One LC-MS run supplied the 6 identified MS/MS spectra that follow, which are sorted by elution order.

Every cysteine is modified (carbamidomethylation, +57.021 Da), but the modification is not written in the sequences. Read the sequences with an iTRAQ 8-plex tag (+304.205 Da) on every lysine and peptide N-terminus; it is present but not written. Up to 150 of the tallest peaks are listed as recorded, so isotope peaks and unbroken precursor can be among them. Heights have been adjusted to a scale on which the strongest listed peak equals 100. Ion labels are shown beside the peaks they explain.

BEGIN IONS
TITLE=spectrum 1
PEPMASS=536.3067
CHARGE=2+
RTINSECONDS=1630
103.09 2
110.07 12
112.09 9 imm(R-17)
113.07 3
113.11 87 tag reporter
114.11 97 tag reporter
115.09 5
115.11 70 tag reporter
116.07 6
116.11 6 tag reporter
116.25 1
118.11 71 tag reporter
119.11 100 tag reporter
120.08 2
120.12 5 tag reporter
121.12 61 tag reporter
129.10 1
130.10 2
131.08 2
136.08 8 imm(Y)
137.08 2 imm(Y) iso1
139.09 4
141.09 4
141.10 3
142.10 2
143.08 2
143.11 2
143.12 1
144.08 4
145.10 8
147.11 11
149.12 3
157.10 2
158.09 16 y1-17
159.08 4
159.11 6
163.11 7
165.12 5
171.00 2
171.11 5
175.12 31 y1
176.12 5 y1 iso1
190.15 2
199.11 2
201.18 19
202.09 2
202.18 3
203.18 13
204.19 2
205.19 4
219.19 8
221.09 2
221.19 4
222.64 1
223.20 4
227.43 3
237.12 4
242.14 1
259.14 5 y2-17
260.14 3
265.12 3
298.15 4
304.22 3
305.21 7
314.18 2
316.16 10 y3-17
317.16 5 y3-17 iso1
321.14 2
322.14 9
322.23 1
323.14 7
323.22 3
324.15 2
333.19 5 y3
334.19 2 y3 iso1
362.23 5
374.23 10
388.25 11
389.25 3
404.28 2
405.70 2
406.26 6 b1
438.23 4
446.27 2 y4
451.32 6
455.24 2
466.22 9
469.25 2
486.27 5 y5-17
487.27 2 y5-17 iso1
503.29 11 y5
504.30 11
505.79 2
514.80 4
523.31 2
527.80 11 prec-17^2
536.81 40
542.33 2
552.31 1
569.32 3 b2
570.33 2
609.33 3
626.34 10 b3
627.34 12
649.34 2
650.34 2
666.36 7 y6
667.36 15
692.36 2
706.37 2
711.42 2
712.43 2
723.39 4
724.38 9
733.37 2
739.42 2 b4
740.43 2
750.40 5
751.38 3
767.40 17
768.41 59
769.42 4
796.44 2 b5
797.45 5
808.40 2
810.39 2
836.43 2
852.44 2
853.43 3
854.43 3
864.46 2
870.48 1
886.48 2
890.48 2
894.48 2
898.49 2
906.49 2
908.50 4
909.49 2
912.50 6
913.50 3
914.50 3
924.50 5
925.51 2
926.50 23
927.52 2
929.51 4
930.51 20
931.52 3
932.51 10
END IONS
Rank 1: TYGLGTR - 98%
Modified residues: only the fixed ones; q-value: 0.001

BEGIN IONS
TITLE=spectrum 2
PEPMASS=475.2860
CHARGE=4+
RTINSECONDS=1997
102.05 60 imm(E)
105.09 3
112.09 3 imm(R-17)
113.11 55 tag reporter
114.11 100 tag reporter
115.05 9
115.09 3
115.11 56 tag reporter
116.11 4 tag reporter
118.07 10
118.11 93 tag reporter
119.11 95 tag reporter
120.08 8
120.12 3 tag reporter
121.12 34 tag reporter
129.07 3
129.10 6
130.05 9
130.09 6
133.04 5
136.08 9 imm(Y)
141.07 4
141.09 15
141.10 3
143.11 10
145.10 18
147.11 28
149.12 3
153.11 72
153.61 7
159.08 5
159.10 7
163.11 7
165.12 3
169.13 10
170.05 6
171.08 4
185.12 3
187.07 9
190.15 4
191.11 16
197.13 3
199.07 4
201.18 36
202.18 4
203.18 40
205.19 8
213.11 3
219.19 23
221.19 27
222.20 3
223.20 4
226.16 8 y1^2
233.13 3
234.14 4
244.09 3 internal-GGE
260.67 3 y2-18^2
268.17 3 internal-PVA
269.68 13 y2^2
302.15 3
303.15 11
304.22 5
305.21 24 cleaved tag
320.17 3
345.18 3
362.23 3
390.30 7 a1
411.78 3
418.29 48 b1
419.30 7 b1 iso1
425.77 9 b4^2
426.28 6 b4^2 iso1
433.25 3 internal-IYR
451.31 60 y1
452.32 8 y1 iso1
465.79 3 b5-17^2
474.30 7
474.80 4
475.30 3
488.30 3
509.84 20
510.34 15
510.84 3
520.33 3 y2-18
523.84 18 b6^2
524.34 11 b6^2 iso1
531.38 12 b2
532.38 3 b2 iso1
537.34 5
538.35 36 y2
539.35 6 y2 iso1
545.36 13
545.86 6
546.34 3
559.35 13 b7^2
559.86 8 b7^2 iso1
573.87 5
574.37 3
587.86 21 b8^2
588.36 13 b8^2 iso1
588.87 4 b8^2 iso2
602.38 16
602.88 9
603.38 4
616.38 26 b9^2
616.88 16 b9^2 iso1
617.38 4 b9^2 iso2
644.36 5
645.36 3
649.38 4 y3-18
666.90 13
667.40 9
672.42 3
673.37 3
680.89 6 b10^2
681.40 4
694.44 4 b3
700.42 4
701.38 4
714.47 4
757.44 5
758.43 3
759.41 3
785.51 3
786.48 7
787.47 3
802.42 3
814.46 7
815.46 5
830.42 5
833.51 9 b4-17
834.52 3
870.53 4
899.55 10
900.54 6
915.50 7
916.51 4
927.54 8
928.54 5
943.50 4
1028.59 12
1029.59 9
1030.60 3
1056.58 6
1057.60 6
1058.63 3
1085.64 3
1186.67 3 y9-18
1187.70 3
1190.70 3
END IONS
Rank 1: IIYRPVAGGESK - 99%
Modified residues: only the fixed ones; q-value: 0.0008

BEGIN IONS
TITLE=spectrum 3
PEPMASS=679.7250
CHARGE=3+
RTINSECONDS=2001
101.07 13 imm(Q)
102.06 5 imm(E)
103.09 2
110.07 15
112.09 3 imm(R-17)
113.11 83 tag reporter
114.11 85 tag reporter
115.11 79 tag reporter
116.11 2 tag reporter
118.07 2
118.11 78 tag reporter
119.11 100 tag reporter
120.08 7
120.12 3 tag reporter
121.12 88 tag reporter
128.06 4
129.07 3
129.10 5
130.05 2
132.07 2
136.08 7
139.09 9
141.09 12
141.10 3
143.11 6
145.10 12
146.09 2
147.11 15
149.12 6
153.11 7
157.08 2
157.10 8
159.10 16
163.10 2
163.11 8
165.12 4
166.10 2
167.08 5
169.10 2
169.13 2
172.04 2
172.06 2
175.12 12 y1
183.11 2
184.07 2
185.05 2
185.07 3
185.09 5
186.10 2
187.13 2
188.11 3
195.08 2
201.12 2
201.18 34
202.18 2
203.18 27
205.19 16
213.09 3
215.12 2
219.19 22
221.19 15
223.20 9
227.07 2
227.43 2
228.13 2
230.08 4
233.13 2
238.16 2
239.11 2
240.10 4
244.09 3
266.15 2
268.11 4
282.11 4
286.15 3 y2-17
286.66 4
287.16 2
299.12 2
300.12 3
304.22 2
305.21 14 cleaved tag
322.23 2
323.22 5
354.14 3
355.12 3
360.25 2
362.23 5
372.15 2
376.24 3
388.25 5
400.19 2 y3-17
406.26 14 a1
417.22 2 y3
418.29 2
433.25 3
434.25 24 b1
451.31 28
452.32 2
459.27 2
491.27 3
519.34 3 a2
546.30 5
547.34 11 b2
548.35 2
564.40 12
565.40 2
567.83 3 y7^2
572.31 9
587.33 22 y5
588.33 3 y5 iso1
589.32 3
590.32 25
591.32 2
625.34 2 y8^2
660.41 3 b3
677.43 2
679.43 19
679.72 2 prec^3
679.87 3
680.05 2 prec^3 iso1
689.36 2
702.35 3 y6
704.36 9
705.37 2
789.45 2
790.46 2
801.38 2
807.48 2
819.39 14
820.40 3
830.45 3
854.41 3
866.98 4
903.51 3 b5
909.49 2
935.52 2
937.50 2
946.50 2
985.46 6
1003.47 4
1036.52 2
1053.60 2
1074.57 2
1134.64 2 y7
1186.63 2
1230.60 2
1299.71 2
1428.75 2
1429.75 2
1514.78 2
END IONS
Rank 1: EILQDKDGLNQR - 99%
Modified residues: only the fixed ones; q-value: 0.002

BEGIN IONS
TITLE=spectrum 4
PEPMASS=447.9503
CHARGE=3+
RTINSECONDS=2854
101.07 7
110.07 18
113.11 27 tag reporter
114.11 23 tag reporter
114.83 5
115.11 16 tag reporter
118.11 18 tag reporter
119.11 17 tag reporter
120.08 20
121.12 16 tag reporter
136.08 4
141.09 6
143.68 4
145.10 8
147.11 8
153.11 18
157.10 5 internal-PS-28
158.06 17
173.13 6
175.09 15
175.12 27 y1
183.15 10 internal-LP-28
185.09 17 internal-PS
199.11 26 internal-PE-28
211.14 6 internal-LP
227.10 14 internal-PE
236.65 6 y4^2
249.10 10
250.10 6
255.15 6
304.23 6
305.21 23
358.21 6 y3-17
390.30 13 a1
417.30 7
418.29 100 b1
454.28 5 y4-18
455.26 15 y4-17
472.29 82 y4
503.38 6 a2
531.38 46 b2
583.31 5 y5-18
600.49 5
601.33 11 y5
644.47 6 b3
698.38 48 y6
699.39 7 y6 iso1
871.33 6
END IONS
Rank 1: ILLPEPSIR - 99%
Modified residues: only the fixed ones; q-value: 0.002

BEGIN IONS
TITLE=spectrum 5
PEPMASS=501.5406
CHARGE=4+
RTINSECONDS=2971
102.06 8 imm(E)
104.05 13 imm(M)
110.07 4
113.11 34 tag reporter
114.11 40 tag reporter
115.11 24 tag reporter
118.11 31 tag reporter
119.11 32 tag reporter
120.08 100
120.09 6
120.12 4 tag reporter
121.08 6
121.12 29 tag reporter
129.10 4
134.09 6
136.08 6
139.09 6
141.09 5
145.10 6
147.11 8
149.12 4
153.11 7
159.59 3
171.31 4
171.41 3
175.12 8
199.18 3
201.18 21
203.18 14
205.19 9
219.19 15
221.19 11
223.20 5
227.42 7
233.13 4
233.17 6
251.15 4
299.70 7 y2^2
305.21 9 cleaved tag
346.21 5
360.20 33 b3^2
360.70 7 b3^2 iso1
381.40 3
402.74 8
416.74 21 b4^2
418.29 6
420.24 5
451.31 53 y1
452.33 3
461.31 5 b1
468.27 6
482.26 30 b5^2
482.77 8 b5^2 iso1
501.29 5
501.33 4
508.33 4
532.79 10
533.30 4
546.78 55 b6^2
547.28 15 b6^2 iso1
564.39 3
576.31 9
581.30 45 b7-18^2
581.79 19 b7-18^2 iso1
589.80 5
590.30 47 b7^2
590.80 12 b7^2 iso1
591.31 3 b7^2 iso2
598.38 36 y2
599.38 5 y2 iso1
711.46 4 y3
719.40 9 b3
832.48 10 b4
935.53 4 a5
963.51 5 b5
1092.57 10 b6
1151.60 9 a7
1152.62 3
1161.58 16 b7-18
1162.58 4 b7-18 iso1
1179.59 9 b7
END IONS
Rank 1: REEIMESILFK - 99%
Modified residues: only the fixed ones; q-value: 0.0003

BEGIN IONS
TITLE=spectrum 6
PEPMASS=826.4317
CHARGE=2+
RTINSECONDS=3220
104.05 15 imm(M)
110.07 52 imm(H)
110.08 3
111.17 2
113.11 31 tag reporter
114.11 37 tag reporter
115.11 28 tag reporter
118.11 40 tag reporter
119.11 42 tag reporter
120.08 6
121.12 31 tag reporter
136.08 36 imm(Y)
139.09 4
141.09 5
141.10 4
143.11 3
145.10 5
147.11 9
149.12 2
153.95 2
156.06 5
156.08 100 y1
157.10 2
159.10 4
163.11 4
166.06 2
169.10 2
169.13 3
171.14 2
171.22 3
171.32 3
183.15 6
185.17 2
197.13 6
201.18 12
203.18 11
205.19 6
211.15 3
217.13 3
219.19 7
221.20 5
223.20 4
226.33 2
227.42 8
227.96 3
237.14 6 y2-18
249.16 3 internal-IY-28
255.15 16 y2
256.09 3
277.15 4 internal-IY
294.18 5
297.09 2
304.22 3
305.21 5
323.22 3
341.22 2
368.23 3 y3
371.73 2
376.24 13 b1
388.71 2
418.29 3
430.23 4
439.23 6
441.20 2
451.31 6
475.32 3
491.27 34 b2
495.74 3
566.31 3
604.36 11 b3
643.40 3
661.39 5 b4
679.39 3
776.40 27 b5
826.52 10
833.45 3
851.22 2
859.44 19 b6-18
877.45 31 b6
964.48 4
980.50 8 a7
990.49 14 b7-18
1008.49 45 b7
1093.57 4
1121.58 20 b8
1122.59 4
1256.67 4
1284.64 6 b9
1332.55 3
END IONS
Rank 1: ADIGDTMIYLVH - 99%
Modified residues: only the fixed ones; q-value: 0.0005

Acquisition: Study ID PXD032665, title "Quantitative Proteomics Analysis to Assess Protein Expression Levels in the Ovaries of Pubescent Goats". The sample material stems from Capra hircus. Sample conditions: strain: Anhui white goat; material: ovary; itraq mix: prepubertal and pubertal ovaries. Protease used: trypsin. Spectra were acquired on Q Exactive HF.